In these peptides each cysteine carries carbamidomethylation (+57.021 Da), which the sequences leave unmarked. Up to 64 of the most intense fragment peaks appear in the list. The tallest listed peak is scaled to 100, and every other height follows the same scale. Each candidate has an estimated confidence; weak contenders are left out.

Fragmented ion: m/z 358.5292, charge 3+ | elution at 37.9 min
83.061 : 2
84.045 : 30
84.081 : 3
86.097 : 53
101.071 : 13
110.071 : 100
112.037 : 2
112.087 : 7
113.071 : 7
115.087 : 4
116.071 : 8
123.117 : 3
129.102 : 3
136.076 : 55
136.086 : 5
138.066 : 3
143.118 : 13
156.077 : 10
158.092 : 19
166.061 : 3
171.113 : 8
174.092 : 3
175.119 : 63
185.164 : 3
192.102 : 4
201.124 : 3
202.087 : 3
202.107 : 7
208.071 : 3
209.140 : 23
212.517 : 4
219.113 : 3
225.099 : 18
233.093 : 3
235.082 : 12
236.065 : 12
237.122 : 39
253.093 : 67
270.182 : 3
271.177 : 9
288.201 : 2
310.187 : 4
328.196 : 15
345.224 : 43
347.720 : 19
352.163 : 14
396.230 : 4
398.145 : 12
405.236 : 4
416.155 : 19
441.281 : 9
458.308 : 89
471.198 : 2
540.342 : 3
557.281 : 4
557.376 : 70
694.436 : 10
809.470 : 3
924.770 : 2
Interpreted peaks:
y1: 175.119
y2: 288.201
y3: 345.224
y4: 458.308
y5: 557.376
y6: 694.436
y6++: 347.720
y7: 809.470
y7++: 405.236
y1-NH3: 158.092
y2-NH3: 271.177
y3-NH3: 328.196
y4-NH3: 441.281
y7-H2O++: 396.230
a2: 237.122
int(LG-CO): 143.118
int(LG): 171.113
int(DH-CO): 225.099
int(DH): 253.093
int(VLG): 270.182
int(DHV): 352.163
int(YDH): 416.155
imm L/I: 86.097
imm H: 110.071
imm R-NH3: 112.087
imm Y: 136.076
Shortlist:
1. TYDHVLGLR (99%)
PTMs: none; Elemental formula: C48H76N14O14; Mass error: -0.7 ppm; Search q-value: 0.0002; Measured neutral mass: 1072.566 Da; Order not shown by the fragments: T1-Y2

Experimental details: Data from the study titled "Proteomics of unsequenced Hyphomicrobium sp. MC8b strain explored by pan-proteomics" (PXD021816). Sample origin: Hyphomicrobium sp. MC8b. Experimental condition: strain: MC8b; material: cells; medium: mineral minimal medium; time: exponential phase; genome: PRJEB40967. Digestion protease: trypsin. Spectra from Q Exactive HF.